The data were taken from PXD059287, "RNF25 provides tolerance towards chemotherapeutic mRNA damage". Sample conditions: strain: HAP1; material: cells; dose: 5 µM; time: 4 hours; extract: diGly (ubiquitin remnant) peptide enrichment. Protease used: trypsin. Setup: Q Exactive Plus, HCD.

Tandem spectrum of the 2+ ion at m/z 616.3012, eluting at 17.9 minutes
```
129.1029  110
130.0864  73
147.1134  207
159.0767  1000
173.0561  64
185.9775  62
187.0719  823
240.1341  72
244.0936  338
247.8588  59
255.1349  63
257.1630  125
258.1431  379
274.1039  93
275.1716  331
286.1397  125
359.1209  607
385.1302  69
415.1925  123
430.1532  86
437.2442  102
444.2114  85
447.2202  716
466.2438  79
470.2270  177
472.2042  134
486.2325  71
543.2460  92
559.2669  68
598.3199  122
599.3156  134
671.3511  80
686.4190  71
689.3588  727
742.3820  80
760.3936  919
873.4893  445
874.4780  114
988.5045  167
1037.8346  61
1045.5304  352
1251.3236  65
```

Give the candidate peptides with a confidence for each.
{"DAGDLAK[+114.0429]GDQK": "secure"}

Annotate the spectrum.
129.10 (y1-H2O), 130.09 (y1-NH3), 147.11 (y1), 159.08 (a2), 173.06 (int GD), 187.07 (b2), 244.09 (b3), 257.16 (y2-H2O), 258.14 (y2-NH3), 275.17 (y2), 286.14 (int GDL), 359.12 (b4), 415.19 (int K[+114.0429]GD), 437.24 (y7^2), 444.21 (a5), 447.22 (y4), 472.20 (b5), 486.23 (int AK[+114.0429]GD), 543.25 (b6), 671.35 (y5-H2O), 689.36 (y5), 742.38 (y6-H2O), 760.39 (y6), 873.49 (y7), 988.50 (y8), 1045.53 (y9)